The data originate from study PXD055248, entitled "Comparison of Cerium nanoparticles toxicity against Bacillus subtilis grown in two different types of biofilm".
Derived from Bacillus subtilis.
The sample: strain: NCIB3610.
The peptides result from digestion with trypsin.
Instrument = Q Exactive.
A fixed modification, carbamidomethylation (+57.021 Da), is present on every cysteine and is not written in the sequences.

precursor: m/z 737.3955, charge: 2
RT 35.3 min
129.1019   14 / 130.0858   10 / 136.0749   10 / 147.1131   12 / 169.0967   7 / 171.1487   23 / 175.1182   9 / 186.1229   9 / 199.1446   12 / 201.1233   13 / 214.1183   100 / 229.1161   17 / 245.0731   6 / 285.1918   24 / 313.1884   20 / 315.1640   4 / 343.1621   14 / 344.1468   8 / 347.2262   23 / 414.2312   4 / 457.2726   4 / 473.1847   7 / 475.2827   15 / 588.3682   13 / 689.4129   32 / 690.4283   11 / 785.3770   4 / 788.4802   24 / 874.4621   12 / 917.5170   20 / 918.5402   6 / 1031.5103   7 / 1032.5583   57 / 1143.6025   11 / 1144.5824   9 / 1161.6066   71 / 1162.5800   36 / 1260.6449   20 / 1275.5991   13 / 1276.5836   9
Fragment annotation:
- 129.1019: y1-H2O
- 130.0858: y1-NH3
- 147.1131: y1
- 171.1487: internal VV-CO
- 186.1229: a3
- 199.1446: internal VV
- 201.1233: internal VT
- 214.1183: b3
- 229.1161: internal VE
- 245.0731: internal ED
- 285.1918: a4
- 313.1884: b4
- 347.2262: y3
- 457.2726: y4-H2O
- 473.1847: internal VEDE
- 475.2827: y4
- 588.3682: y5
- 689.4129: y6
- 785.3770: b8
- 788.4802: y7
- 917.5170: y8
- 1032.5583: y9
- 1143.6025: y10-H2O
- 1144.5824: y10-NH3
- 1161.6066: y10
- 1260.6449: y11
Sequences that fit:
1. GGVVEDEVTLQSIK [confident]
Mods: none | Molecular formula: C63H108N16O24 | Mass error: +2.9 ppm | Intensity explained: 79% | Taxon: Bacillus subtilis | Stretches of unproven order: G1-V3, S12-I13